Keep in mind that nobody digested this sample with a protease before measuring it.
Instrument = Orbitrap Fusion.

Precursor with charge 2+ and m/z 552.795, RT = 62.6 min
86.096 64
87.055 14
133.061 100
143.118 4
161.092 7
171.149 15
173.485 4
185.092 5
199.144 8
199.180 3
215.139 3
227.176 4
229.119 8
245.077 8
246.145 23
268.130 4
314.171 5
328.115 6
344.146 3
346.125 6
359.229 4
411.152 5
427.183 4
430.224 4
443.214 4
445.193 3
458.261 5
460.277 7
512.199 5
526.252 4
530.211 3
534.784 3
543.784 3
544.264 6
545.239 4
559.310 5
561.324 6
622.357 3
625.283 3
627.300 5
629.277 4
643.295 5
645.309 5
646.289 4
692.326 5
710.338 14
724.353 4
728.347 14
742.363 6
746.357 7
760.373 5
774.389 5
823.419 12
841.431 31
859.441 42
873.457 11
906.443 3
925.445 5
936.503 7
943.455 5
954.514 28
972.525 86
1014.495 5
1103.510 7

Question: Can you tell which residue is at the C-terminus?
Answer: That is asparagine (N).

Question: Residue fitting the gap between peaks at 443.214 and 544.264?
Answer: The spacing comes out at 101.050. That corresponds to threonine (T), residue mass 101.048.

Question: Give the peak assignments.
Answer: 133.061 y1, 972.525 b9, 86.096 Imm-L/I, 859.441 b8, 841.431 b8-18, 954.514 b9-18, 246.145 y2, 171.149 a2, 87.055 Imm-N, 728.347 b7-18, 229.119 y2-17, 199.144 b2, 245.077 int. DE, 460.277 y4, 746.357 b7, 561.324 y5, 346.125 int. DET, 544.264 b5, 328.115 int. DET-18, 314.171 b3, 627.300 b6-18, 645.309 b6, 774.389 y7-17, 227.176 int. LL, 359.229 y3, 526.252 b5-18, 443.214 b4, 215.139 int. TL, 199.180 int. LL-28, 445.193 int. VDET, 344.146 int. VDE, 543.784 prec-18^2, 906.443 y8

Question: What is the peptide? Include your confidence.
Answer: VVDETTTLLN, probability 0.99

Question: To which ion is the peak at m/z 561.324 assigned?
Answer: m/z 561.324 = y5; the last 5 residues (TTLLN), charge 1+.

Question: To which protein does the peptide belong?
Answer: Metal transporter CNNM4 (CNNM4, Q6P4Q7), residues 751 to 760.

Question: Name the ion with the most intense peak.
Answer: m/z 133.061 represents y1, namely the last residue (N), charge 1+.